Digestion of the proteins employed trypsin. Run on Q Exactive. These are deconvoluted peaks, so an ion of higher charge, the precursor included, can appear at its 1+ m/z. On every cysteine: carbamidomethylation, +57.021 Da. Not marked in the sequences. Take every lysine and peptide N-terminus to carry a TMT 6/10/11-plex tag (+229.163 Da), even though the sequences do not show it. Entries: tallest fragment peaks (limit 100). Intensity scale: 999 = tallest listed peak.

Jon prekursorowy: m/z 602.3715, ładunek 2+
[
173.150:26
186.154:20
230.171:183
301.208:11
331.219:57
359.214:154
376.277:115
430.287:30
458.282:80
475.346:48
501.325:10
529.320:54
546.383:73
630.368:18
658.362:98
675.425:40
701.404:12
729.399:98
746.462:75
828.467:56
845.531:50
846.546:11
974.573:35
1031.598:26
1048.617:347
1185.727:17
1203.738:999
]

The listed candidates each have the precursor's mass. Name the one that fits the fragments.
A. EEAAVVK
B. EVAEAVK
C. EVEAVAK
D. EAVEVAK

The answer is B. Counting the matched b and y ions gives 6 for A, 12 for B, 8 for C and 8 for D.

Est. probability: 99%
Peaks accounted for:
| m/z | ion |
|---|---|
| 230.171 | whole tag |
| 331.219 | a1 |
| 359.214 | b1 |
| 376.277 | y1 |
| 430.287 | a2 |
| 458.282 | b2 |
| 475.346 | y2 |
| 501.325 | a3 |
| 529.320 | b3 |
| 546.383 | y3 |
| 630.368 | a4 |
| 658.362 | b4 |
| 675.425 | y4 |
| 701.404 | a5 |
| 729.399 | b5 |
| 746.462 | y5 |
| 828.467 | b6 |
| 845.531 | y6 |
| 1203.738 | p |